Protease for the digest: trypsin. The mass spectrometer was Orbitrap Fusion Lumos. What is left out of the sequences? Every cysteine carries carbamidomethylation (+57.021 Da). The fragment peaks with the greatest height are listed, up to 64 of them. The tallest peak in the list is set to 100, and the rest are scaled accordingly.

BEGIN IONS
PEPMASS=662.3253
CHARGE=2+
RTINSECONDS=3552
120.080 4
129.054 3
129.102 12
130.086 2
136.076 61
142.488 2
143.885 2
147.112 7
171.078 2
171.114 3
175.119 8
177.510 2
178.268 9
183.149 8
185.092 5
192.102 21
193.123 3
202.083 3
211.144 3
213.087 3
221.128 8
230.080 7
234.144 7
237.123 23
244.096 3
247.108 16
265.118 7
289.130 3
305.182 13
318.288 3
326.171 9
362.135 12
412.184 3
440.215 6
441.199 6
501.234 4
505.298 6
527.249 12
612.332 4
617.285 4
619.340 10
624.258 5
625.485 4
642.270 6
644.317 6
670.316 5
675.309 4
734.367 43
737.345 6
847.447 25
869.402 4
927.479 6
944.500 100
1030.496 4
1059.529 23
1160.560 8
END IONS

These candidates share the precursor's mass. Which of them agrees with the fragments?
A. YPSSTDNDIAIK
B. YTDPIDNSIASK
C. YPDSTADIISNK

B, that is, YTDPIDNSIASK. Ion types: b and y; matched: 2 for A, 11 for B and 2 for C.

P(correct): 99%
Ion assignments:
  944.500 y9
  136.076 immonium Y
  734.367 y7
  847.447 y8
  237.123 a2
  1059.529 y10
  247.108 b2-H2O
  305.182 y3
  129.102 y1-H2O
  362.135 b3-H2O
  619.340 y6
  326.171 int(DPI)
  183.149 int(PI-CO)
  1160.560 y11
  265.118 b2
  147.112 y1
  234.144 y2
  505.298 y5
  927.479 y9-NH3
  440.215 int(PIDN)
  441.199 int(DPID)
  185.092 int(DP-CO)
  211.144 int(PI)
  202.083 int(NS)
  213.087 int(DP)
  130.086 y1-NH3